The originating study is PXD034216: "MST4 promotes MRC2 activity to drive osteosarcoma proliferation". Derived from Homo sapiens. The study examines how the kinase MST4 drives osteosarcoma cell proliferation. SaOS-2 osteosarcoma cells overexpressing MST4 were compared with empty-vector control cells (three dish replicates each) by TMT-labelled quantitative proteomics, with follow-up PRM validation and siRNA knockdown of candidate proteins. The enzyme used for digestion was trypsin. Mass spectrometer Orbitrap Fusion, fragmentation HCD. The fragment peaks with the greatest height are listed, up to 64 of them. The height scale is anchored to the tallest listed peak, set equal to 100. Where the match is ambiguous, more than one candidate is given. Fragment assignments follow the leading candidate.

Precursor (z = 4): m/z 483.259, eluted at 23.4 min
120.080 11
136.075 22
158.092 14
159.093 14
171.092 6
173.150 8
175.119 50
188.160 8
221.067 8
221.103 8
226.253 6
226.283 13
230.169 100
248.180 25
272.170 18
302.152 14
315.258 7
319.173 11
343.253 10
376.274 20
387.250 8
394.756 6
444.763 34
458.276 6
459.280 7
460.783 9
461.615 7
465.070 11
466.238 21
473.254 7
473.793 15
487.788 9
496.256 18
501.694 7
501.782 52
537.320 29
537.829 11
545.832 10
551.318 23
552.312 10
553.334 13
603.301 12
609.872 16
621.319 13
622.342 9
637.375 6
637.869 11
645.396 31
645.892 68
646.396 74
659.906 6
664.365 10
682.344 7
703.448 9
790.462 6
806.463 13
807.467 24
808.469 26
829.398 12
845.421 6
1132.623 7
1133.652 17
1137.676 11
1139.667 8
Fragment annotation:
175.119  y1 +R
319.173  y3 +SG
466.238  y4 +F
603.301  y5 +H
302.152  y5++
829.398  y7 +PE
387.250  b3++ +[TMT6plex]-EGK[TMT6plex]
444.763  b4++ +D
501.782  b5++ +N
551.318  b6++ +V
664.365  b8++ +PE
158.092  y1-NH3
120.080  immonium F
230.169  tag ion
Proposed peptides:
#1 [TMT6plex]-EGK[TMT6plex]DNVPEHFSGR, near certain
Modified residues: a TMT 6/10/11-plex tag on the N-terminus and a TMT 6/10/11-plex tag on K3
Formula: C78[13C]8H134N22[15N]2O26
Theoretical neutral mass: 1929.0110 Da
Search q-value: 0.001